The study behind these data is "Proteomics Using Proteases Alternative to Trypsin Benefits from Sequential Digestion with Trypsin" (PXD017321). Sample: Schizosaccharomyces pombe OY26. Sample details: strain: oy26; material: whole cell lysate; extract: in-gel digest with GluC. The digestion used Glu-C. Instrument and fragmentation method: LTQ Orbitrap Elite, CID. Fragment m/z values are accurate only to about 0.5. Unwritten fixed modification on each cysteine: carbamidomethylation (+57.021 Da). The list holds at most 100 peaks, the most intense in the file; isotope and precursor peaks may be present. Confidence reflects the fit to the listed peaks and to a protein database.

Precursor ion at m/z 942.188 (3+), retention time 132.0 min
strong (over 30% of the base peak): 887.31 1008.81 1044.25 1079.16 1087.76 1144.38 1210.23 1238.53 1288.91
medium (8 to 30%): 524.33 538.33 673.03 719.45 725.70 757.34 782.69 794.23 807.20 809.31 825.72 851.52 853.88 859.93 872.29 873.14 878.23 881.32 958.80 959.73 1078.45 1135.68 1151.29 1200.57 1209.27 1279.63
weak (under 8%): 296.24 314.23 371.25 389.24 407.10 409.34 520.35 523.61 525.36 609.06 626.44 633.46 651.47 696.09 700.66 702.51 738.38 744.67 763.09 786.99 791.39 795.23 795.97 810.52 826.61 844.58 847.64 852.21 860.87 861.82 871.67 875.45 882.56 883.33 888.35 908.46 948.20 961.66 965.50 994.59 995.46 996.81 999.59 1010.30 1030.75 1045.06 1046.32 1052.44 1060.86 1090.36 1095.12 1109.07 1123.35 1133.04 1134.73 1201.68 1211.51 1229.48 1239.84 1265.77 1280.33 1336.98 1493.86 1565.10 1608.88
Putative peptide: [Delta:H(2)C(2)]-IGVLDPLKVVRTGLVDASGVASLMGTTE (prob. 85%)
Explained intensity: 58%
From protein: Heat shock protein 60, mitochondrial (hsp60, Q09864)
Order taken from the database: I1-V3, P6-V9, V10-R11, T12-L14, G25-T26, T27-E28
Identified fragments: 296.24 = b3 | 389.24 = y4-H2O | 407.10 = y4 | 409.34 = b4 | 524.33 = b5 | 525.36 = b5 iso1 | 538.33 = y5 | 651.47 = y6 | 673.03 = b20^3 | 725.70 = b22^3 | 738.38 = y7 | 744.67 = b14^2 | 791.39 = y8-H2O | 794.23 = b15^2 | 807.20 = b24^3 | 809.31 = y8 | 844.58 = b8-H2O | 851.52 = b16^2 | 878.23 = b17-H2O^2 | 887.31 = b17^2 | 908.46 = y9 | 958.80 = b19^2 | 961.66 = b9 | 965.50 = y10 | 1008.81 = b20^2 | 1044.25 = b21^2 | 1052.44 = y11 | 1087.76 = b22^2 | 1144.38 = b23^2 | 1151.29 = y23^2 | 1200.57 = b24-H2O^2 or y24-NH3^2 | 1238.53 = y13 | 1279.63 = b26-H2O^2 | 1288.91 = b26^2 | 1608.88 = y17